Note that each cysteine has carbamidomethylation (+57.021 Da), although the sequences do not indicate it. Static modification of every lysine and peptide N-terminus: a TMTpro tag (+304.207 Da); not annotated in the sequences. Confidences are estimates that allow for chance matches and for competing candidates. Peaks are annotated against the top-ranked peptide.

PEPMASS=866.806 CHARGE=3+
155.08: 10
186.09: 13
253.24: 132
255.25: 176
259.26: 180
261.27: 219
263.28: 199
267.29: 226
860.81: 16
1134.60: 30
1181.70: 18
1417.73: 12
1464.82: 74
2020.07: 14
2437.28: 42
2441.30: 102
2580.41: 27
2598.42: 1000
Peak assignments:
1134.60  y8
1417.73  y11 +PGE
1181.70  b5
1464.82  b8 +PGE
2020.07  b14
860.81  p-H2O+++
2598.42  p
Interpretation: EVESKPGEPGGQTDQK
P(correct): 0.60
Other contenders: anything else (confidence 0.40)

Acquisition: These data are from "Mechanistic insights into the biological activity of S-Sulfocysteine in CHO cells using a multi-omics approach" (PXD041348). The sample analysed here came from Cricetulus griseus. Conditions of this sample: run type: fraction series; strain: CHO-K1 GS; material: cells; extract: tryptic peptides, high pH reversed-phase fraction; fraction: fraction 2. Proteins were digested with trypsin. The measurements were made on timsTOF Pro.